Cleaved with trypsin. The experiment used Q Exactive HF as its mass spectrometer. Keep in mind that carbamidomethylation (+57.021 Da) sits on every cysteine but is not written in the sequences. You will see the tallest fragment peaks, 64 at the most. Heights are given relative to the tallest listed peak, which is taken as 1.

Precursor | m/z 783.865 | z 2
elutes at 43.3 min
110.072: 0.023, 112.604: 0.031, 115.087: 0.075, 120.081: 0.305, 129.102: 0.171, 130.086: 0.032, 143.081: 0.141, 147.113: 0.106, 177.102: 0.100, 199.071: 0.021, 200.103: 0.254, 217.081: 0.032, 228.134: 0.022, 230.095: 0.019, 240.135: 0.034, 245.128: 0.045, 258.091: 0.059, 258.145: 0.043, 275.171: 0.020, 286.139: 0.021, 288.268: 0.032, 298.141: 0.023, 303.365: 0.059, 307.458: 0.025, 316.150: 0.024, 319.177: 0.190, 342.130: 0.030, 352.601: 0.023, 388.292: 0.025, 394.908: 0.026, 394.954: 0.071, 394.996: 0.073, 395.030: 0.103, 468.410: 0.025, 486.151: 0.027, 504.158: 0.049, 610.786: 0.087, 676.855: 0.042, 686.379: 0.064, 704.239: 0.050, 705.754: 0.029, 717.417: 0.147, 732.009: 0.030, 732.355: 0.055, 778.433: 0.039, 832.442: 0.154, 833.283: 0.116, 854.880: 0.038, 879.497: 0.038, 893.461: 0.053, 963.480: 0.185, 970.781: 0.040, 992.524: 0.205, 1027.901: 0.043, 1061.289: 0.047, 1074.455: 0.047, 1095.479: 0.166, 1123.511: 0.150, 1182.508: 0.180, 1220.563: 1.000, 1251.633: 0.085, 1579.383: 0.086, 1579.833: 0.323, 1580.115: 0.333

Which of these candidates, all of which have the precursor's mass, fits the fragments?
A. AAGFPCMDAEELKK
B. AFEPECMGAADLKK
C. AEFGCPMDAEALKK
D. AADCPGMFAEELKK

A fits best. Matched b and y ion counts: 10 for A, 2 for B, 2 for C and 4 for D.

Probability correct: 0.99
Annotated peaks:
a2: 115.087
Imm-F: 120.081
y1-H2O: 129.102
y1-NH3: 130.086
b2: 143.081
y1: 147.113
b3: 200.103
int(PC-CO): 230.095
int(FP): 245.128
int(PC): 258.091
y3: 388.292
int(PCMD): 504.158
y10 2+: 610.786
int(PCMDAE): 704.239
y6: 717.417
y7: 832.442
y8: 963.480
y9: 1123.511
y10: 1220.563
Probably co-isolated: ESVCVVDSATSVSVK, charge 2, m/z 783.89; its peaks: b2 217.081, b3 316.150, y8 778.433, y9 893.461, y10 992.524